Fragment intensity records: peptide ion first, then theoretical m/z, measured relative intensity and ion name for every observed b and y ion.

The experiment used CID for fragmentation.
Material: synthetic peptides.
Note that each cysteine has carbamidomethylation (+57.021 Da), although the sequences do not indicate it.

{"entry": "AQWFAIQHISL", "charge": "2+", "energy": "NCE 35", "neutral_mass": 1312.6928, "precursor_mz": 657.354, "mz_values": [200.103, 219.134, 332.218, 386.182, 464.766, 469.277, 491.748, 533.251, 548.290, 557.806, 591.806, 597.336, 604.288, 621.835, 710.420, 717.372, 781.457, 845.430, 928.525, 982.489, 1095.573, 1114.604, 1182.605], "intensity_values": [90, 170, 40, 300, 10, 270, 330, 180, 220, 400, 999, 300, 270, 60, 380, 290, 330, 160, 430, 180, 649, 539, 40], "annotation": ["b(2)", "y(2)", "y(3)", "b(3)", "y(8)(2+)", "y(4)", "b(8)(2+)", "b(4)", "b(9)(2+)", "y(9)(2+)", "b(10)(2+)", "y(5)", "b(5)", "y(10)(2+)", "y(6)", "b(6)", "y(7)", "b(7)", "y(8)", "b(8)", "b(9)", "y(9)", "b(10)"]}

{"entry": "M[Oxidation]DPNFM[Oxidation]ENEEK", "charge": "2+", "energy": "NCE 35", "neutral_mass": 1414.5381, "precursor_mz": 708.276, "mz_values": [263.070, 276.155, 405.198, 474.165, 519.241, 577.245, 621.234, 648.284, 768.269, 795.319, 897.312, 942.387, 1011.355, 1056.430, 1140.397, 1153.483, 1268.510, 1269.440], "intensity_values": [150, 30, 20, 30, 80, 999, 100, 100, 60, 160, 40, 110, 20, 40, 40, 529, 10, 50], "annotation": ["b(2)", "y(2)", "y(3)", "b(4)", "y(4)", "y(9)(2+)", "b(5)", "y(5)", "b(6)", "y(6)", "b(7)", "y(7)", "b(8)", "y(8)", "b(9)", "y(9)", "y(10)", "b(10)"]}

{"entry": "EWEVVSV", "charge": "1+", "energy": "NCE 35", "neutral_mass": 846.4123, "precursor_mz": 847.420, "mz_values": [316.129, 403.255, 445.172, 532.298, 544.240, 643.309, 718.377, 730.341], "intensity_values": [60, 20, 80, 40, 380, 999, 20, 669], "annotation": ["b(2)", "y(4)", "b(3)", "y(5)", "b(4)", "b(5)", "y(6)", "b(6)"]}

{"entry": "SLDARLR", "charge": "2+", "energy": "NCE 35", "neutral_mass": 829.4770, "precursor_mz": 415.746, "mz_values": [175.119, 201.123, 258.174, 288.203, 316.150, 372.230, 515.341, 543.289, 630.368, 656.373], "intensity_values": [80, 50, 999, 50, 140, 20, 20, 50, 50, 60], "annotation": ["y(1)", "b(2)", "y(4)(2+)", "y(2)", "b(3)", "y(6)(2+)", "y(4)", "b(5)", "y(5)", "b(6)"]}